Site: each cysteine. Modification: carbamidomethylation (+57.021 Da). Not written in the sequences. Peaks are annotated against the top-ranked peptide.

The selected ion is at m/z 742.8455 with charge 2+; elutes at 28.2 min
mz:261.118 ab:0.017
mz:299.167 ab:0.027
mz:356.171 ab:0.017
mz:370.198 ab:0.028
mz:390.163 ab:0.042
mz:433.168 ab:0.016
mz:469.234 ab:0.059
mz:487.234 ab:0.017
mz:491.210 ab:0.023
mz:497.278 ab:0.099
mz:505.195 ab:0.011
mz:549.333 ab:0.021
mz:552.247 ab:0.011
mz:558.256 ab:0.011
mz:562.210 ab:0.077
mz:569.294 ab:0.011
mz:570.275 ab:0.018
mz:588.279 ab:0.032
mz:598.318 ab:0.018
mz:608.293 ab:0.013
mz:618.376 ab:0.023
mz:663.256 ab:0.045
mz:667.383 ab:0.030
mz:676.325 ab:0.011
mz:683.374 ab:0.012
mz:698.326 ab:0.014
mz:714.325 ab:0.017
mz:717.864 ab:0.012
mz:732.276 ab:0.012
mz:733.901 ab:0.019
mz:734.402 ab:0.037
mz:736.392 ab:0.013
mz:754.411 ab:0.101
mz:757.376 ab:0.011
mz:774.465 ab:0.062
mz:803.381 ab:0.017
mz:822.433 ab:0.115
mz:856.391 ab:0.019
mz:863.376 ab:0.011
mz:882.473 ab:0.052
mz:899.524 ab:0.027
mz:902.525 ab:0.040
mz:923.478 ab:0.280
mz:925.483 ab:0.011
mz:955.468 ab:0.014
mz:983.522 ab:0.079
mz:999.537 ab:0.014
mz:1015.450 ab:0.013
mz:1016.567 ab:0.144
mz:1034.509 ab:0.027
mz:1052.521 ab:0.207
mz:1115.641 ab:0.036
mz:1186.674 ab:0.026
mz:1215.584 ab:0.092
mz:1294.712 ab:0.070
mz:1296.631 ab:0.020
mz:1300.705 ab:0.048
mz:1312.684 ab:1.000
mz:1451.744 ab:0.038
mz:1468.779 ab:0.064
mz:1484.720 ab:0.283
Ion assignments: {"y5": 549.333, "y8 +SDA": 822.433, "y9 +T": 923.478, "y10 +E": 1052.521, "y11 +Y": 1215.584, "y11²⁺": 608.293, "y13²⁺ +DP": 714.325, "b4": 433.168, "b5 +E": 562.210, "b6 +T": 663.256, "y10-H2O": 1034.509, "b7-H2O": 732.276, "int. PYE": 390.163, "int. PYET": 491.210}
Likeliest peptide: GDPYETSDAVFGVK
How sure: 90%
Formula: C66H97N15O24; Calculated mass: 1483.6831 Da; Mass error: -4.5 ppm; Source protein: Hydroxyquinol 1,2-dioxygenase (PDIGIT_LOCUS2789, A0A9W4U5N8)

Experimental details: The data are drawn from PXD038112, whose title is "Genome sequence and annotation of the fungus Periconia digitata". The sample was sourced from Periconia digitata. Experimental condition: strain: Y3 (CNCM I-4278); material: mycelium. Digest: trypsin. MS used: timsTOF Pro.